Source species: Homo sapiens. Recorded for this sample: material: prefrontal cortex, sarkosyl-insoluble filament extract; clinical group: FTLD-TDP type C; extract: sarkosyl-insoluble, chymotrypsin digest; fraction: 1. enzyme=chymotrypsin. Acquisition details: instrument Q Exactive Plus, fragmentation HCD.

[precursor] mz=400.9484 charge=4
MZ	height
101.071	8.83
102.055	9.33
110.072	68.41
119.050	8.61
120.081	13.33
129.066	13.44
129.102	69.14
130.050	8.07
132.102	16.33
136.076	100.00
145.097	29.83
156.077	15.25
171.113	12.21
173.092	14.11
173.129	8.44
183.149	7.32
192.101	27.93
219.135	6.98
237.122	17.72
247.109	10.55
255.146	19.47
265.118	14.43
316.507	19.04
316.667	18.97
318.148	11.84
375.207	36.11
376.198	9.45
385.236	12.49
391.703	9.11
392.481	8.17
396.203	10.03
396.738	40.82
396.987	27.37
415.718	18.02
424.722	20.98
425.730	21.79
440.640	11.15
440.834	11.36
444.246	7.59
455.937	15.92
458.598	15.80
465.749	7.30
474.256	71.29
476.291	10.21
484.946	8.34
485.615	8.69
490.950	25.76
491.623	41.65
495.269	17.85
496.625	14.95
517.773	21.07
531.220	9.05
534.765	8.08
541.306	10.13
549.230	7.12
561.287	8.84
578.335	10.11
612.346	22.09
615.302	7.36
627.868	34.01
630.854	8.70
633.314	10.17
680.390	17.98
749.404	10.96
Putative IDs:
1. YTAGSSSPTHAKSAHV: almost certain, 99%
Formula: C68H105N21O24 | Monoisotopic mass: 1599.7641 Da | Mass error: +0.2 ppm | Protein match: Claudin-11 (CLDN11, O75508) | Organism: Homo sapiens | Precursor neutral mass: 1599.764 Da | Order not fixed by the main ion series: Y1-T2, G4-S5, K12-A14, H15-V16
Peak identities: 101.071 [int. AG-28]; 110.072 [imm H]; 129.066 [int. AG]; 136.076 [imm Y]; 145.097 [int. TA-28]; 173.092 [int. TA]; 237.122 [a2]; 247.109 [b2-18]; 255.146 [y2]; 265.118 [b2]; 316.507 [y9^3]; 318.148 [b3-18]; 375.207 [y7^2]; 425.730 [y8^2]; 474.256 [y9^2]; 517.773 [y10^2]; 541.306 [y5]; 549.230 [b6-18]; 561.287 [y11^2]; 612.346 [y6]; 633.314 [y13^2]; 749.404 [y7]